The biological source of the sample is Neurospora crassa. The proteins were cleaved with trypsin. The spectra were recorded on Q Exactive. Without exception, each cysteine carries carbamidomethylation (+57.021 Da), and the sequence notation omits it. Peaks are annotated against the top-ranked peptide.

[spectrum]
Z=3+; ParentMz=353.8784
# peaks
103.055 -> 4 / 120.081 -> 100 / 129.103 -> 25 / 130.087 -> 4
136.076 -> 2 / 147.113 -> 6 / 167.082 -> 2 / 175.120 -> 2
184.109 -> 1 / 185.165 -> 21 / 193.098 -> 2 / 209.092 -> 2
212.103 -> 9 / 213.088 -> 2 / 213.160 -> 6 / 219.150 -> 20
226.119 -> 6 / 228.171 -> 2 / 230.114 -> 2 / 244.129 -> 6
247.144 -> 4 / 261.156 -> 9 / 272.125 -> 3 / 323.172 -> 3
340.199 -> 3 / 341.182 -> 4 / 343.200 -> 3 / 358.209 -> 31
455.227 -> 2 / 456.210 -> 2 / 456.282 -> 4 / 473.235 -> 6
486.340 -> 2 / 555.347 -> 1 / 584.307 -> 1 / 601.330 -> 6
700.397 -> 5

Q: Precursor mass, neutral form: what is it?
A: The expression (m/z − 1.00728) × 3 evaluates to 1058.613 Da.

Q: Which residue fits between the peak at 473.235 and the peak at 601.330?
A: They sit 128.095 apart, and that matches lysine (K) (residue mass 128.095).

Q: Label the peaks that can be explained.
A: 147.113: y1, 261.156: y2, 358.209: y3, 473.235: y4, 601.330: y5, 700.397: y6, 247.144: b2, 129.103: y1-H2O, 130.087: y1-NH3, 244.129: y2-NH3, 340.199: y3-H2O, 341.182: y3-NH3, 455.227: y4-H2O, 456.210: y4-NH3, 584.307: y5-NH3, 343.200: b6-NH3^2, 219.150: a2, 184.109: int PN-CO, 185.165: int VL-CO, 212.103: int PN, 213.088: int DP, 213.160: int VL, 228.171: int VK, 456.282: int LVKD, 120.081: immonium F

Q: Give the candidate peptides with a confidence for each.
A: FVLVKDPNK
Est. probability: 0.99

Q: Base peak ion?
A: The peak at m/z 120.081 belongs to immonium F, i.e. the immonium ion of phenylalanine.

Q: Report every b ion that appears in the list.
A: b2.